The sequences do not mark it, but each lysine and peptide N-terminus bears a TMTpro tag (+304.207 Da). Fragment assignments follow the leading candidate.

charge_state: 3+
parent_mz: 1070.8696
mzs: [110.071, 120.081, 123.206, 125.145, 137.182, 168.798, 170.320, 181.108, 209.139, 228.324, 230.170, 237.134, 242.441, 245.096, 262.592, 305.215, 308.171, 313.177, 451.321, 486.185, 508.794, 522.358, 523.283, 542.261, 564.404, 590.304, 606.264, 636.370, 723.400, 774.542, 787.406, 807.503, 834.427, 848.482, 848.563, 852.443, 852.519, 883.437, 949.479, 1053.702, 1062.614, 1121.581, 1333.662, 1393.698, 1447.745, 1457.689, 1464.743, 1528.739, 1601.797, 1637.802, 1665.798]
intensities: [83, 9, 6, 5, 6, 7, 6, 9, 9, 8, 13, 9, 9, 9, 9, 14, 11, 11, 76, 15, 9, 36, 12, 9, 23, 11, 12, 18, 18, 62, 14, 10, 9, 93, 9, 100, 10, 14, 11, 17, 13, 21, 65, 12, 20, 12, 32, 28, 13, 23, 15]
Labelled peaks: {"imm. H": 110.071, "imm. F": 120.081, "HV-28 internal": 209.139, "HV internal": 237.134, "PM[Oxidation] internal": 245.096, "tag ion": 305.215, "AHV internal": 308.171, "y1": 451.321, "PDGTD internal": 486.185, "y2": 522.358, "b1": 523.283, "PM[Oxidation]FVD internal": 606.264, "b2": 636.370, "b3": 723.400, "b4-18": 834.427, "y5": 848.482, "b4": 852.443, "y8": 1121.581, "y10": 1333.662, "b9-64": 1393.698, "b9": 1457.689, "b10-64": 1464.743, "b10": 1528.739, "b11-64": 1601.797, "a11": 1637.802, "b11": 1665.798}
Ranked matches:
1) W[Dioxidation]LSEPM[Oxidation]FVDAHVIPDGTDPNDAK, probability 0.75
2) W[Dioxidation]LSEP[Oxidation]MFVDAHVIPDGTDPNDAK, probability 0.15
Neutral mass: 3209.587 Da

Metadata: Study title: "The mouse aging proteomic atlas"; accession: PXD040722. The sample was taken from Mus musculus. Experimental condition: strain: C57BL/6J; genotype: wild type; mixed in run: ages 6, 15, 24 and 30 months. Protease used: trypsin. Acquisition instrument: Orbitrap Fusion Lumos.